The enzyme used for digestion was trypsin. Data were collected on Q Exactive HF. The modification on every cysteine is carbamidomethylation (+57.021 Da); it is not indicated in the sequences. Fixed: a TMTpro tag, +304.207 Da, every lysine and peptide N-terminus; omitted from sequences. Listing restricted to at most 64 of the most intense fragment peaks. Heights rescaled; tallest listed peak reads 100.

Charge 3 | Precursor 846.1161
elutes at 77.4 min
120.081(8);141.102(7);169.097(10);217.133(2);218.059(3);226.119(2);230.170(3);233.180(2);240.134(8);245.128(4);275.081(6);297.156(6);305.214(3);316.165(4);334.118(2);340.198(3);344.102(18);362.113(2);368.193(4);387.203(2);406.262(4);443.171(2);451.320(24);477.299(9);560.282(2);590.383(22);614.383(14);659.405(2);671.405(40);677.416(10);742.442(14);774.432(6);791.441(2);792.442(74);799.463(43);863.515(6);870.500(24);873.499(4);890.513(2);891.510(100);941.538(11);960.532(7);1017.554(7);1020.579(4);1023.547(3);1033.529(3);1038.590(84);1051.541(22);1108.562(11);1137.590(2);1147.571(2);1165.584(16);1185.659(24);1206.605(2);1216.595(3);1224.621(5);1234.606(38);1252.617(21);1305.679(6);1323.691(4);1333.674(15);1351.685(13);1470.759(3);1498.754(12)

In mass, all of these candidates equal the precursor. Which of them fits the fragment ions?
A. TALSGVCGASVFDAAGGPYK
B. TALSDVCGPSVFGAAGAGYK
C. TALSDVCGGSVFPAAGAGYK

Selected: C, TALSDVCGGSVFPAAGAGYK.

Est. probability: 0.99
Identified fragments: 891.510: b6, 1038.590: y8, 792.442: b5, 799.463: y5, 671.405: y3, 1234.606: b10-H2O, 1185.659: y9, 451.320: y1, 870.500: y6, 1051.541: b7, 590.383: b3, 1252.617: b10, 1165.584: b9, 1333.674: b11-H2O, 614.383: y2, 742.442: y4, 1351.685: b11, 1498.754: b12, 941.538: y7, 1108.562: b8, 169.097: int(PA), 677.416: b4, 477.299: b2, 120.081: imm. F, 240.134: int(PAA), 141.102: int(PA-CO), 275.081: int(CGG), 774.432: b5-H2O, 863.515: a6, 297.156: int(PAAG), 1224.621: a10, 406.262: b1, 316.165: int(FPA), 1323.691: a11, 873.499: b6-H2O, 368.193: int(PAAGA), 245.128: int(FP), 1470.759: a12, 218.059: int(CG), 305.214: whole tag, 1033.529: b7-H2O, 1023.547: a7, 362.113: int(CGGS), 1137.590: a9, 217.133: int(FP-CO), 659.405: b4-H2O, 387.203: int(FPAA), 1147.571: b9-H2O